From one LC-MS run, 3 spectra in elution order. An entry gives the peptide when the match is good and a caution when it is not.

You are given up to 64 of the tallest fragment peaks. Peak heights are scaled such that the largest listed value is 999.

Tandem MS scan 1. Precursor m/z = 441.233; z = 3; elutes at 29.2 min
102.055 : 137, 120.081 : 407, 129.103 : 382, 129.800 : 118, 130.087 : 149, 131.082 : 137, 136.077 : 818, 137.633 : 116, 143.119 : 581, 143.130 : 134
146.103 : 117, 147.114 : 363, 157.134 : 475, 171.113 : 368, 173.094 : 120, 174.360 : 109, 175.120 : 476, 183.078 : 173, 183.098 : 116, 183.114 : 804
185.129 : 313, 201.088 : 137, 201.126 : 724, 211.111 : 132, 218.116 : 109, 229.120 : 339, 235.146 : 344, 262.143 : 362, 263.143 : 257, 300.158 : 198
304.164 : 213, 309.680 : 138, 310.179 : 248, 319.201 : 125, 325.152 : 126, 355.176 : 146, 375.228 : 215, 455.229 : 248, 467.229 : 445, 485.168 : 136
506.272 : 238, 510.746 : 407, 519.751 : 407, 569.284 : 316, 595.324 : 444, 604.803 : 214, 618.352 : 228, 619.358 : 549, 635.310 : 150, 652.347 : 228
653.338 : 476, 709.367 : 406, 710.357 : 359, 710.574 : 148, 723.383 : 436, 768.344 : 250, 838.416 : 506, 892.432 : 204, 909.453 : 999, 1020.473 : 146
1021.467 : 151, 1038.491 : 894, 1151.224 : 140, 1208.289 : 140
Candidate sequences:
1. IAVEAQ[+0.9840]NKYER | 65%
2. IAVEAQN[+0.9840]KYER | 30%
Same sequence; the site is what is uncertain.
Observed mass: 1320.677 Da
Fragment ions (top candidate):
imm. E 102.055
imm. Y 136.077
int(AV-CO) 143.119
a2 157.134
int(AV) 171.113
int(EA-CO) 173.094
y1 175.120
int(EA-H2O) 183.078
b2 185.129
int(EA) 201.088
int(VE-CO) 201.126
int(VE-H2O) 211.111
int(VE) 229.120
int(AVE) 300.158
y2 304.164
y7²⁺ 455.229
y3 467.229
y8-H2O²⁺ 510.746
y8²⁺ 519.751
y9²⁺ 569.284
y4 595.324
y10²⁺ 604.803
y5 709.367
y6 838.416
y7-NH3 892.432
y7 909.453
y8-H2O 1020.473
y8-NH3 1021.467
y8 1038.491

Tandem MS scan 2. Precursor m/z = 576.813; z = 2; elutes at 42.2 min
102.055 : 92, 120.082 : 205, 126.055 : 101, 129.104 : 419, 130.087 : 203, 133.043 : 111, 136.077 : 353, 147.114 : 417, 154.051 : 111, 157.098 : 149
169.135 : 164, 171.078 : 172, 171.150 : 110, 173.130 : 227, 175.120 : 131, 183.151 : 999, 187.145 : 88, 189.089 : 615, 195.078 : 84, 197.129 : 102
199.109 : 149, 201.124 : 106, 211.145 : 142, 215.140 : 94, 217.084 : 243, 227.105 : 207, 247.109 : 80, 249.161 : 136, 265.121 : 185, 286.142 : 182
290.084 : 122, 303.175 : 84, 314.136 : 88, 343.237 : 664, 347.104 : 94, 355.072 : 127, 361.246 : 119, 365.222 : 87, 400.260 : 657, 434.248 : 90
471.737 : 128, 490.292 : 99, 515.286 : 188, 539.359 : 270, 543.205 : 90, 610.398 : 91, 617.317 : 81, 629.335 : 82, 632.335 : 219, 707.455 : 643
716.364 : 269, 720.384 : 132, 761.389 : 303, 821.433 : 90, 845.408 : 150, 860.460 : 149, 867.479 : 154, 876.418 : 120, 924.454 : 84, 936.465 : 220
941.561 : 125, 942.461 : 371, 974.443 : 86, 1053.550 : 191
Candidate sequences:
1. VGEC[+57.0215]PAPVPVK | 99%
Theoretical neutral mass: 1151.6009 Da; Matched intensity: 30%; Observed mass: 1151.611 Da
Fragment ions:
imm. E 102.055
a2 129.104
y1-NH3 130.087
imm. C(cam) 133.043
y1 147.114
b2 157.098
b3 286.142
y3 343.237
int(GEC[+57.0215]) 347.104
int(PAPV) 365.222
y8²⁺ 434.248
y5 539.359
y6 610.398
y7 707.455
y8 867.479
y10 1053.550

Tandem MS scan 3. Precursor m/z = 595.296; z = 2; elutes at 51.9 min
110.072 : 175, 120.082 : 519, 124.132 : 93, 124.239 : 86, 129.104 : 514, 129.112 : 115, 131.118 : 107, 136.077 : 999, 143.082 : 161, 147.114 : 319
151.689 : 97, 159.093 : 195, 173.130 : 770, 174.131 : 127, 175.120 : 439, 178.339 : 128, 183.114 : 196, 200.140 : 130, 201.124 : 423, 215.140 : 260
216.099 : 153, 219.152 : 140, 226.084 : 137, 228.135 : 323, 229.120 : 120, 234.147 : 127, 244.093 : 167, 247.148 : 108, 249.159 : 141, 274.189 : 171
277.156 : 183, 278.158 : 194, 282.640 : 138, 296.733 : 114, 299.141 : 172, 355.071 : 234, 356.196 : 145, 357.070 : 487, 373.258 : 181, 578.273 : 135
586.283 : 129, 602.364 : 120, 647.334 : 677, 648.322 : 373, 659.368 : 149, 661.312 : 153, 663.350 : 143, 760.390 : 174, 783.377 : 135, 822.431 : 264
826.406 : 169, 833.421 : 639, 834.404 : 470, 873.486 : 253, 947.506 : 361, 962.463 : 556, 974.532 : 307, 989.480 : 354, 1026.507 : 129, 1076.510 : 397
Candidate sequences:
1. LNQWC[+57.0215]N[+0.9840]VVR | 90%
2. LNQ[+0.9840]WC[+57.0215]NVVR | 5%
Same sequence; the site is what is uncertain.
Theoretical neutral mass: 1188.5710 Da; Matched intensity: 23%; Observed mass: 1188.577 Da
Fragment ions (top candidate):
imm. W 159.093
y1 175.120
a2 200.140
b2 228.135
y2 274.189
b3 356.196
y3 373.258
prec-H2O²⁺ 586.283
y5 648.322
y6 834.404
y7 962.463
y8 1076.510

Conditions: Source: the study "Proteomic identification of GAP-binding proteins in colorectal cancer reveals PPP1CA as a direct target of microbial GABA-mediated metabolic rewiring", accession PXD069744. The origin of the sample is Homo sapiens. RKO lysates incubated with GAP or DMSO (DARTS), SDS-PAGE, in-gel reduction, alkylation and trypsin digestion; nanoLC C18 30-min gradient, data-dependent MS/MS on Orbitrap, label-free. Sample conditions: strain: RKO; material: cell lysate; health: colorectal cancer; treatment: vehicle (DMSO). Proteins were digested with trypsin. Fragmentation: HCD; instrument: Orbitrap Fusion Lumos.